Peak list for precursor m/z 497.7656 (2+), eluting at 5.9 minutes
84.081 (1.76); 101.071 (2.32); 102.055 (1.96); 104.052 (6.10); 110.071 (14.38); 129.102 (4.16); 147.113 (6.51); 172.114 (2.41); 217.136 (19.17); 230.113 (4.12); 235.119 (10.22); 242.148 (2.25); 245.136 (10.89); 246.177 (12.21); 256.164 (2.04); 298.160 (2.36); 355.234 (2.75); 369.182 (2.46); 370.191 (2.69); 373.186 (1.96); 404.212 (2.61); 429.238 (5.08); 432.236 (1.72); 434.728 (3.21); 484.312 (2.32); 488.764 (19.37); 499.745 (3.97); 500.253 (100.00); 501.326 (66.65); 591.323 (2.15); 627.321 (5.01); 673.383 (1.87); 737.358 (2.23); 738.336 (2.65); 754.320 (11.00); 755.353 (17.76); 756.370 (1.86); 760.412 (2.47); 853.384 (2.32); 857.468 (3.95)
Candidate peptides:
1. HPSVAVQEK (confidence 99%)
Theoretical neutral mass: 993.5243 Da | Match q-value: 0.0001 | Protein's organism: Methylotuvimicrobium alcaliphilum | Order taken from the database: V4-V6, Q7-E8
Assignments:
84.081 (1.76) = immonium K-17; 101.071 (2.32) = immonium Q; 102.055 (1.96) = immonium E; 104.052 (6.10) = unknown; 110.071 (14.38) = immonium H; 129.102 (4.16) = y1-18; 147.113 (6.51) = y1; 172.114 (2.41) = unknown; 217.136 (19.17) = unknown; 230.113 (4.12) = unknown; 235.119 (10.22) = b2; 242.148 (2.25) = unknown; 245.136 (10.89) = unknown; 246.177 (12.21) = unknown; 256.164 (2.04) = unknown; 298.160 (2.36) = unknown; 355.234 (2.75) = unknown; 369.182 (2.46) = unknown; 370.191 (2.69) = unknown; 373.186 (1.96) = unknown; 404.212 (2.61) = y3; 429.238 (5.08) = y8^2; 432.236 (1.72) = unknown; 434.728 (3.21) = unknown; 484.312 (2.32) = unknown; 488.764 (19.37) = parent-18^2; 499.745 (3.97) = unknown; 500.253 (100.00) = unknown; 501.326 (66.65) = unknown; 591.323 (2.15) = b6; 627.321 (5.01) = unknown; 673.383 (1.87) = y6; 737.358 (2.23) = unknown; 738.336 (2.65) = unknown; 754.320 (11.00) = unknown; 755.353 (17.76) = unknown; 756.370 (1.86) = unknown; 760.412 (2.47) = y7; 853.384 (2.32) = unknown; 857.468 (3.95) = y8

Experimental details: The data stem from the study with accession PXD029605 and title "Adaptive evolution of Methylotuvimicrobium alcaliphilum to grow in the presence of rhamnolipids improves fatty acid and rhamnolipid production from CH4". This one is from Methylotuvimicrobium alcaliphilum 20Z. Conditions of this sample: material: cells; medium: Pi medium with methane. Protease: trypsin. Which instrument? 6550 iFunnel Q-TOF LC/MS.